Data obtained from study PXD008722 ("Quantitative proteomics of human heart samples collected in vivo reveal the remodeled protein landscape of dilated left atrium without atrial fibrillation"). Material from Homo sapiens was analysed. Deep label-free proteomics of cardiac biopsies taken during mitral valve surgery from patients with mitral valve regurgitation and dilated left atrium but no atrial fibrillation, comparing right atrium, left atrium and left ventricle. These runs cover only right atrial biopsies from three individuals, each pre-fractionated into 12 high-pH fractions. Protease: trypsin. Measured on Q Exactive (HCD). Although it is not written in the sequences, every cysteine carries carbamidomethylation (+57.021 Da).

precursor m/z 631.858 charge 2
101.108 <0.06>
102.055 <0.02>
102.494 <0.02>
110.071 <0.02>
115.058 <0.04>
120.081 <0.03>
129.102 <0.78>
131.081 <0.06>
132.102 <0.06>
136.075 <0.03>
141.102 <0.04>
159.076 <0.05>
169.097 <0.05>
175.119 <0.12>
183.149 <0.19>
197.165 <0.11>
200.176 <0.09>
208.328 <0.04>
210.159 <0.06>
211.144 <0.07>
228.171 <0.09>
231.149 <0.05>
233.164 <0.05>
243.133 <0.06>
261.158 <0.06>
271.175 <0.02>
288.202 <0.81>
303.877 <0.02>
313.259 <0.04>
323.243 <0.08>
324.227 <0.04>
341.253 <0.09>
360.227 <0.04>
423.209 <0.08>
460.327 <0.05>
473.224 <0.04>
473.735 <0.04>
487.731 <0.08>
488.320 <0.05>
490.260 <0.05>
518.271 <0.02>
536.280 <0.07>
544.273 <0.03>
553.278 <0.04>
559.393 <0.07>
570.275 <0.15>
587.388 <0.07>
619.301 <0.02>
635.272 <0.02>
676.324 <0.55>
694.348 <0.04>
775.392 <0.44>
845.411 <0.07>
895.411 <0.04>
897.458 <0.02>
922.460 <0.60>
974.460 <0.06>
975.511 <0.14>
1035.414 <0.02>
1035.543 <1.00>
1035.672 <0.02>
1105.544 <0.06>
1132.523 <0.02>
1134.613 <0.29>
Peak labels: y1 +R (175.119); y2 +I (288.202); y4 +SD (490.260); y5 +E (619.301); y6 +G (676.324); y7 +V (775.392); y8 +F (922.460); y9 +L (1035.543); y9(2+) (518.271); y10 +V (1134.613); b2 +KV (228.171); b3 +L (341.253); b4 +F (488.320); b5 +V (587.388); b9 (975.511); y2-NH3 (271.175); b2-H2O (210.159); b2-NH3 (211.144); b3-H2O (323.243); b3-NH3 (324.227); a1 (101.108); a2 (200.176); a3 (313.259); a4 (460.327); a5 (559.393); int(LF-CO) (233.164); int(LF) (261.158); int(VLF) (360.227); Imm-E (102.055); Imm-F (120.081)
Proposed sequence: KVLFVGESDIR (very high, 99%)
PTMs: none; Calculated monoisotopic mass: 1261.7030 Da; Explained intensity: 67%; Backbone bonds with an ion: 9 of 10; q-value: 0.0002; Protein: HCLS1-binding protein 3 (HS1BP3, Q53T59)
Looks chimeric with: ASPLTHSPPDEL/2 at m/z 632.31, with y1 (132.102); b2 (159.076); y4 (473.224); y5 (570.275); b7 (694.348); y8 (895.411); y10 (1105.544); b11 (1132.523)